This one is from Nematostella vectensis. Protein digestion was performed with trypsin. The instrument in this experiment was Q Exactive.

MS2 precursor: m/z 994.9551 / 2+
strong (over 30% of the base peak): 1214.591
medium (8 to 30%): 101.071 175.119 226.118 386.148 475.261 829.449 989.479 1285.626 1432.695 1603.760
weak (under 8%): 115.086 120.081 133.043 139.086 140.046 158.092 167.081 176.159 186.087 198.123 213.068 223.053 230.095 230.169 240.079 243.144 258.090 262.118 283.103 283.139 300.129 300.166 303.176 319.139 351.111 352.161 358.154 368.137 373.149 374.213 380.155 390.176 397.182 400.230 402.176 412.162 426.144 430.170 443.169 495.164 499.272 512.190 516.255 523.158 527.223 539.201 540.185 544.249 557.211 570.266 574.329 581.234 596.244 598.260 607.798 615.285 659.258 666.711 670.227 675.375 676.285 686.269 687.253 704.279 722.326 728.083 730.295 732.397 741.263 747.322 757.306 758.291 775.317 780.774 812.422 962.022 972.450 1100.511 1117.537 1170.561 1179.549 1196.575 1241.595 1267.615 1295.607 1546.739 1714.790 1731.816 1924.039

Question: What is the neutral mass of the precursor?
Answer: Using (m/z − 1.00728) × 2, the mass is 1987.896 Da.

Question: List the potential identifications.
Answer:
- C[Carbamidomethyl]PQGNFAPQC[Carbamidomethyl]PGTVTAQR: 0.99

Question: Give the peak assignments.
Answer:
1214.59 y11
829.45 y8
1285.63 y12
386.15 b3
226.12 int PQ
1603.76 y15
1432.70 y13
989.48 y9
101.07 imm(Q)
175.12 y1
475.26 y4
540.19 b5-NH3
687.25 b6-NH3
258.09 b2
133.04 a1
557.21 b5
397.18 int PQGN
1546.74 y14
240.08 b2-H2O
283.14 int PQG
230.10 a2
443.17 b4
374.21 y3
676.29 a6
758.29 b7-NH3
812.42 y8-NH3
775.32 b7
544.25 int PQGNF
368.14 b3-H2O
704.28 b6
1117.54 y10
1196.58 y11-H2O
303.18 y2
574.33 y5
300.13 int QGN
615.29 int PQGNFA
198.12 int PQ-CO
1731.82 y16
1100.51 y10-NH3
120.08 imm(F)
319.14 int GNF
732.40 y7
426.14 b4-NH3
1267.62 y12-H2O
1714.79 y16-NH3
972.45 y9-NH3
607.80 y11++
686.27 b6-H2O
358.15 a3
186.09 int QG
390.18 int GNFA
757.31 b7-H2O
539.20 b5-H2O
747.32 a7
262.12 int NF
675.38 y6
158.09 y1-NH3